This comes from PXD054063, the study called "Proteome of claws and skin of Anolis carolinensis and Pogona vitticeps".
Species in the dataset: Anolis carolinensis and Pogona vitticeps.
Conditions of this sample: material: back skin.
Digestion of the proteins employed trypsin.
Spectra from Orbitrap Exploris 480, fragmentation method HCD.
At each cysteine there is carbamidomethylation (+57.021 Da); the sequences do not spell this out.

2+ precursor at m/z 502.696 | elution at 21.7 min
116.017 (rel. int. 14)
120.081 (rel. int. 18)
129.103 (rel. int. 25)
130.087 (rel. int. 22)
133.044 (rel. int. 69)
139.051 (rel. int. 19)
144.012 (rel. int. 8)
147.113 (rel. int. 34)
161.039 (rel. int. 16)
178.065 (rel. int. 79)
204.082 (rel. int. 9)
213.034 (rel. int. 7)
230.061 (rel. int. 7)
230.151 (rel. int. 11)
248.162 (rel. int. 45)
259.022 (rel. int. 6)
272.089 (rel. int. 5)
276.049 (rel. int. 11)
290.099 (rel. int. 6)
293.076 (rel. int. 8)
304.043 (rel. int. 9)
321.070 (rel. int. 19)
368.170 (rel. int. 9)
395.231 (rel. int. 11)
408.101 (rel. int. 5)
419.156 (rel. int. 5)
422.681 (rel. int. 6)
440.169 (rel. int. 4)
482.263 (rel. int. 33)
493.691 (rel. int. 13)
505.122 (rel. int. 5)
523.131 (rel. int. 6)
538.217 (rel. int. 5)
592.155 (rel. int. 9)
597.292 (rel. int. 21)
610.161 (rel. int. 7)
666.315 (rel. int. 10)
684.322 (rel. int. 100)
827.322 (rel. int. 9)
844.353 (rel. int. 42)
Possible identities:
#1 CCSDSFTK [99%]
Monoisotopic mass: 1003.3739 Da | Intensity explained: 72% | Bonds covered: 7 of 7 | Organism: Pogona vitticeps | Precursor neutral mass: 1003.377 Da
Fragment assignments:
120.081: F immonium
129.103: y1-18
130.087: y1-17
133.044: a1
147.113: y1
230.151: y2-18
248.162: y2
272.089: int SDS-18
290.099: int SDS
293.076: a2
321.070: b2
395.231: y3
408.101: b3
422.681: y7^2
482.263: y4
493.691: precursor-18^2
505.122: b4-18
523.131: b4
592.155: b5-18
597.292: y5
610.161: b5
666.315: y6-18
684.322: y6
827.322: y7-17
844.353: y7